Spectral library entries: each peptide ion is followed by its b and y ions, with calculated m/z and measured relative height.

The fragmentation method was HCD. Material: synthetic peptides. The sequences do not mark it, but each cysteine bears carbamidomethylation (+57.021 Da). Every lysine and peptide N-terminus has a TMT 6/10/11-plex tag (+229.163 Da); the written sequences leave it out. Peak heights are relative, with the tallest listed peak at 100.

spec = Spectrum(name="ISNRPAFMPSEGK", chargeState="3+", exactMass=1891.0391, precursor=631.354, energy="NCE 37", MZ=np.array([343.254, 350.719, 373.716, 376.276, 430.286, 433.297, 434.764, 439.236, 508.298, 544.329, 562.340, 573.818, 596.815, 622.345, 649.372, 665.861, 674.866, 700.430, 730.382, 731.887, 746.425, 758.893, 775.403, 877.465, 1015.589, 1024.533, 1146.629, 1192.623, 1459.756, 1516.778]), intensity=np.array([19, 19, 21, 15, 6, 35, 6, 2, 15, 10, 20, 19, 2, 6, 33, 5, 2, 6, 15, 3, 100, 4, 25, 15, 8, 8, 11, 18, 2, 2]), ann=["b1", "b4++", "y5++", "y1", "b2", "y2", "b6++", "y6++", "b7++", "b3", "y3", "b8++", "y9++", "b9++", "y4", "b10++", "y10++", "b4", "b11++", "y11++", "y5", "b12++", "y12++", "y6", "b7", "y7", "b8", "y9", "b11", "b12"])

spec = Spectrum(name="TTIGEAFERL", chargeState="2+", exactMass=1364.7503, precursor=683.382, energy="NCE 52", MZ=np.array([132.102, 288.203, 331.218, 417.246, 432.266, 545.350, 602.371, 635.351, 731.414, 802.451, 821.415, 934.499]), intensity=np.array([7, 39, 75, 4, 100, 38, 74, 10, 86, 20, 11, 2]), ann=["y1", "y2", "b1", "y3", "b2", "b3", "b4", "y5", "b5", "b6", "y7", "y8"])

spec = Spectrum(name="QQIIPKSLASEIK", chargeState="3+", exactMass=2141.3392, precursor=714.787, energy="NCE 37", MZ=np.array([358.229, 376.276, 486.287, 489.360, 583.887, 599.371, 618.402, 627.403, 667.426, 683.945, 705.434, 712.456, 715.953, 719.463, 762.979, 772.495, 776.472, 809.508, 827.501, 829.037, 884.043, 889.556, 893.066, 976.588, 1333.846, 1430.898, 1437.919, 1543.982]), intensity=np.array([39, 36, 54, 23, 18, 65, 12, 21, 4, 21, 30, 68, 100, 17, 9, 28, 27, 1, 30, 11, 14, 11, 24, 18, 2, 22, 1, 3]), ann=["b1", "y1", "b2", "y2", "b6++", "b3", "y3", "b7++", "y8++", "b8++", "y4", "b4", "y9++", "b9++", "b10++", "y10++", "y5", "b5", "b11++", "y11++", "b12++", "y6", "y12++", "y7", "y8", "y9", "b9", "y10"])

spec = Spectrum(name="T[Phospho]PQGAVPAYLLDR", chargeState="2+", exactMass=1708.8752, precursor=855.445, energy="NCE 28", MZ=np.array([175.119, 290.146, 403.230, 411.184, 516.314, 636.296, 650.356, 679.377, 693.317, 750.414, 764.354, 847.467, 863.423, 946.536, 1017.573, 1074.594, 1194.576, 1202.653, 1299.706, 1535.771]), intensity=np.array([24, 1, 2, 100, 2, 6, 2, 2, 2, 1, 3, 28, 11, 4, 3, 6, 1, 2, 60, 2]), ann=["y1", "y2", "y3", "b1", "y4", "b3", "y12++", "y5", "b4", "y6", "b5", "y7", "b6", "y8", "y9", "y10", "b9", "y11", "y12", "b12"])